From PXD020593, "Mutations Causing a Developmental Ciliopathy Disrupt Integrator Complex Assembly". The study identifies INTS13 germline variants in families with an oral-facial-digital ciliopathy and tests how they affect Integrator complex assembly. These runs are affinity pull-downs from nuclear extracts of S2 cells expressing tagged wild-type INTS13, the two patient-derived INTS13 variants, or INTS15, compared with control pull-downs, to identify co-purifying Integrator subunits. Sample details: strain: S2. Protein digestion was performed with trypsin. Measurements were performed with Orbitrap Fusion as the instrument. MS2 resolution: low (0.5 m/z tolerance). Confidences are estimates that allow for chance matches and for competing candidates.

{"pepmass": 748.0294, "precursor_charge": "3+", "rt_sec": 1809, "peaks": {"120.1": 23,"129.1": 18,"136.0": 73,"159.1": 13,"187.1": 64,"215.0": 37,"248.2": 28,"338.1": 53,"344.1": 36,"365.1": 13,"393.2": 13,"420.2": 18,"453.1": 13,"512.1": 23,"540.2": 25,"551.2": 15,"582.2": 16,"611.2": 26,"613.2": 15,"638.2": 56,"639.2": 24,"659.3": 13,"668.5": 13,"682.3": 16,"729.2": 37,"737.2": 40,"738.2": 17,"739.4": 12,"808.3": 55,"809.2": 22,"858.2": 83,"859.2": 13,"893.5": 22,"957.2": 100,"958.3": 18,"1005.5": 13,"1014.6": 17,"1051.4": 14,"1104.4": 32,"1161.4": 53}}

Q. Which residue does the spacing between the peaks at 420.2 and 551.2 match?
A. gap=131.0; residue=methionine (M); residue mass=131.0

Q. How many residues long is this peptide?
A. 21 residues in total.

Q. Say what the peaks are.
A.
248.2  y2
420.2  y4
551.2  y5
638.2  y6
737.2  y7
808.3  y8
1051.4  y11
893.5  y17++
1014.6  y19++
215.0  b2
344.1  b3
1005.5  b9
668.5  b12++
129.1  y1-H2O
540.2  b5-H2O
659.3  b12-H2O++
187.1  a2
120.1  immonium F
159.1  immonium W
639.2  y6 13C
738.2  y7 13C
809.2  y8 13C

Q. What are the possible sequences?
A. {"DVELTFGKDWGSVAVSMGDTK": 0.99}

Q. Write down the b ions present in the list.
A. b2, b3, b9 and b12.

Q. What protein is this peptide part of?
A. Exosome complex component RRP45 (Rrp45, Q8T4A9, Drosophila melanogaster), residues 40 to 60.

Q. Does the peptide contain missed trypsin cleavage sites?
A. 1 found, after K8.